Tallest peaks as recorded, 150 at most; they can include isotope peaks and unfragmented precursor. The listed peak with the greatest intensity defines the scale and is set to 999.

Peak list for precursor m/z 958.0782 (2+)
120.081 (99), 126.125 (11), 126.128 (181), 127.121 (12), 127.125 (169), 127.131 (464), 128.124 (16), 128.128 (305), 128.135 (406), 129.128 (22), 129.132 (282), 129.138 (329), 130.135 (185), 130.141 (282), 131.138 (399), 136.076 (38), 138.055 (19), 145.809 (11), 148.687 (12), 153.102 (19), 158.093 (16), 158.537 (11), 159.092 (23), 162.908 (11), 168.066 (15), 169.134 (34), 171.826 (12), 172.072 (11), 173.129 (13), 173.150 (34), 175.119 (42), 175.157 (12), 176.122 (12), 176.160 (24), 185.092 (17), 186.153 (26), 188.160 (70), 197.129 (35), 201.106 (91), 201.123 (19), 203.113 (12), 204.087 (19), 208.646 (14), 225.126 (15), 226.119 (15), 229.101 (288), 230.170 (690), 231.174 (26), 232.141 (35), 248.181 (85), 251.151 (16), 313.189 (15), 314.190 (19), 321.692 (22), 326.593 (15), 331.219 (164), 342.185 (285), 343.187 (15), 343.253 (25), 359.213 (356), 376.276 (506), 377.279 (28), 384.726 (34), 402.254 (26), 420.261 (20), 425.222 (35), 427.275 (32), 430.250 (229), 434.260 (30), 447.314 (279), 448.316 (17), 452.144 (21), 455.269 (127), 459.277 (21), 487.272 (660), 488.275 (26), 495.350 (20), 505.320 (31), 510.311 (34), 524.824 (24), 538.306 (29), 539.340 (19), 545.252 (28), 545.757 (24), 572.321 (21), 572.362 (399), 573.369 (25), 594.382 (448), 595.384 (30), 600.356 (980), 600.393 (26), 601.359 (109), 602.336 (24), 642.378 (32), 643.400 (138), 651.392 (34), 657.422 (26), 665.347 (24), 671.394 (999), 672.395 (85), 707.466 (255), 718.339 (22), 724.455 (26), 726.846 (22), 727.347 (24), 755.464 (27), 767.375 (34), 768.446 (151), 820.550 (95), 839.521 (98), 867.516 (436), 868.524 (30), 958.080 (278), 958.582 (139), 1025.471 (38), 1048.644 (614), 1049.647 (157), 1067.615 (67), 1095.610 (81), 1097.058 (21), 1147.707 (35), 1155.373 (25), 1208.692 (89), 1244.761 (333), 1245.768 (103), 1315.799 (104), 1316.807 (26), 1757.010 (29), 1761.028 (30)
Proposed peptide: [TMT6plex]-EAGLAPVPMIIFAK[TMT6plex] (near certain, 99%)
Modifications: a TMT 6/10/11-plex tag on the N-terminus and a TMT 6/10/11-plex tag on K14
Elemental formula: C85[13C]8H153N17[15N]2O21S
Calculated mass: 1914.1418 Da
Share of listed intensity explained: 90%
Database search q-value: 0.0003
Protein match: Uroporphyrinogen decarboxylase (UROD, P06132)
Species: Homo sapiens
Peaks accounted for: y1 +K[TMT6plex] = 376.276; y2 +A = 447.314; y3 +F = 594.382; y4 +I = 707.466; y5 +I = 820.550; y7 +PM = 1048.644; y7++ = 524.824; y8 +V = 1147.707; y9 +P = 1244.761; y10 +A = 1315.799; b1 +[TMT6plex]-E = 359.213; b2 +A = 430.250; b3 +G = 487.272; b4 +L = 600.356; b5 +A = 671.394; b6 +P = 768.446; b7 +V = 867.516; b9 +PM = 1095.610; b10 +I = 1208.692; a1 = 331.219; a2 = 402.254; a3 = 459.277; a4 = 572.362; a5 = 643.400; a7 = 839.521; a9 = 1067.615; precursor++ = 958.080; internal-PV-CO = 169.134; internal-PV = 197.129; internal-PM-CO = 201.106; internal-PM = 229.101; internal-AGLA = 313.189; internal-PMI = 342.185; internal-PVPM = 425.222; internal-PMII = 455.269; internal-PVPMI = 538.306; internal-PMIIF = 602.336; internal-PVPMII = 651.392; imm. F = 120.081; whole tag = 230.170; tag reporter = 126.125; tag reporter = 126.128; tag reporter = 127.121; tag reporter = 127.125; tag reporter = 127.131; tag reporter = 128.124; tag reporter = 128.128; tag reporter = 128.135; tag reporter = 129.128; tag reporter = 129.132; tag reporter = 129.138; tag reporter = 130.135; tag reporter = 130.141; tag reporter = 131.138; whole tag M+1 = 231.174; internal-PMI M+1 = 343.187; y1 M+1 = 377.279; y2 M+1 = 448.316; b3 M+1 = 488.275; a4 M+1 = 573.369; y3 M+1 = 595.384; b4 M+1 = 601.359; b5 M+1 = 672.395; b7 M+1 = 868.524; precursor++ M+1 = 958.582; y7 M+1 = 1049.647; y9 M+1 = 1245.768; y10 M+1 = 1316.807

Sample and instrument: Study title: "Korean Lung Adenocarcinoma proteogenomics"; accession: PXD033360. Biological source: Homo sapiens. Sample details: material: lung tissue; clinical group: never-smoker lung adenocarcinoma without EGFR or ALK alteration; extract: tryptic peptides, high-pH reversed-phase fraction, global proteome; fraction: 22. Proteolysis: trypsin. Fragment spectra were generated by HCD and measured on Q Exactive.